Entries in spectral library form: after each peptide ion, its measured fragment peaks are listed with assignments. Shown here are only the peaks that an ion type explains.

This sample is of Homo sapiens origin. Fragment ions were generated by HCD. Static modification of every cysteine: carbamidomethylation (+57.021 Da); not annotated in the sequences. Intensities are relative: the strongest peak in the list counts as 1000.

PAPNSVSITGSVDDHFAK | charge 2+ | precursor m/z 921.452
(110.072 70) immonium H
(120.080 27) immonium F
(129.102 31) y1-H2O
(141.102 80) a2
(169.097 75) b2
(184.107 61) int PN-CO
(212.102 345) int PN
(281.124 242) int PNS-H2O
(285.134 54) int HF
(299.134 333) int PNS
(352.198 49) a4
(365.216 148) y3
(370.168 39) int APNS
(380.192 578) b4
(398.204 231) int PNSV
(449.211 58) b5-H2O
(450.195 62) b5-NH3
(467.225 188) b5
(485.235 132) int PNSVS
(502.276 393) y4
(548.280 208) b6-H2O
(566.292 44) b6
(617.302 190) y5
(732.327 212) y6
(748.391 68) b8-H2O
(828.894 273) y16-NH3^2
(837.409 817) y16^2
(872.923 53) y17^2
(912.943 48) parent-NH3^2
(918.428 141) y8
(975.448 578) y9
(1076.497 939) y10
(1189.581 263) y11
(1276.612 1000) y12
(1375.679 212) y13
(1462.708 157) y14
Conf.: 0.99